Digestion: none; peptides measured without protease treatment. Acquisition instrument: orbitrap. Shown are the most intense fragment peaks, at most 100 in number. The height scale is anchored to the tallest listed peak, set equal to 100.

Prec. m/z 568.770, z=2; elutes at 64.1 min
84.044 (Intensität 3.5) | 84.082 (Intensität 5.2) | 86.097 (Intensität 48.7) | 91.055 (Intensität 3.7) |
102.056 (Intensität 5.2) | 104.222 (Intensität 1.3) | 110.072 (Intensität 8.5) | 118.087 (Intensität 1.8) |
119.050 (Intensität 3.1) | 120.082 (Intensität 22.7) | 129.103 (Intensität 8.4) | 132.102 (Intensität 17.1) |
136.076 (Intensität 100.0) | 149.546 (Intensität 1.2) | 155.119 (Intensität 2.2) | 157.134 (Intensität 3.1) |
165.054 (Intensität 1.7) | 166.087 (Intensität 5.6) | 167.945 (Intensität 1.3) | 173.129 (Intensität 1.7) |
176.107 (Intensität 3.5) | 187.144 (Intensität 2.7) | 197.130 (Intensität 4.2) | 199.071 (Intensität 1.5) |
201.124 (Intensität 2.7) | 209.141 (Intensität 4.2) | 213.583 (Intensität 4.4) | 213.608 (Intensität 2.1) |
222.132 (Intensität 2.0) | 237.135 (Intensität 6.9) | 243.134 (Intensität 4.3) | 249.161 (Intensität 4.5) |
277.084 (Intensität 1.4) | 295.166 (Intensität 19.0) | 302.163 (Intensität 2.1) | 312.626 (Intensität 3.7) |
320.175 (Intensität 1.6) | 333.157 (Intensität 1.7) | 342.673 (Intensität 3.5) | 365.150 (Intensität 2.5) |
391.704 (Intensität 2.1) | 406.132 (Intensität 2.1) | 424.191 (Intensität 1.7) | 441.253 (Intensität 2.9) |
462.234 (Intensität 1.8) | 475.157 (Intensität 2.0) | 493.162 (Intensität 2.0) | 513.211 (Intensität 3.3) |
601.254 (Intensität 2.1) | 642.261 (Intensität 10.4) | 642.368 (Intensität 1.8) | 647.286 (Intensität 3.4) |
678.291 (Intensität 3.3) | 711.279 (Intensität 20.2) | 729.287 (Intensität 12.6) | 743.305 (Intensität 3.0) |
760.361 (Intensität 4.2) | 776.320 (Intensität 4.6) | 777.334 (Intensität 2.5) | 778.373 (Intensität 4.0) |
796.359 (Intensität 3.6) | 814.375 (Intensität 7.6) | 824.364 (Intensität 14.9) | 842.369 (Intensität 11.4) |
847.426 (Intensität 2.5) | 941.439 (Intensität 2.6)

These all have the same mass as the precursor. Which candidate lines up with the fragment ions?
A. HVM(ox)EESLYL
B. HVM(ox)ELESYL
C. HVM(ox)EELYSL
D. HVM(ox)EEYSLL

Option A. A count of matched b and y ions gives 8 for A, 5 for B, 4 for C and 4 for D.

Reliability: 99%
Fragment annotation: 132.102 [y1] | 295.166 [y2] | 237.135 [b2] | 513.211 [b4] | 642.261 [b5] | 729.287 [b6] | 365.150 [b6^2+] | 842.369 [b7] | 320.175 [b3-CH4SO] | 312.626 [b5-H2O^2+] | 711.279 [b6-H2O] | 778.373 [b7-CH4SO] | 824.364 [b7-H2O] | 941.439 [b8-CH4SO] | 209.141 [a2] | 814.375 [a7] | 173.129 [internal SL-CO] | 201.124 [internal SL] | 277.084 [internal M(ox)E] | 406.132 [internal M(ox)EE] | 493.162 [internal M(ox)EES] | 84.044 [imm(E-H2O)] | 86.097 [imm(L/I)] | 102.056 [imm(E)] | 110.072 [imm(H)] | 136.076 [imm(Y)]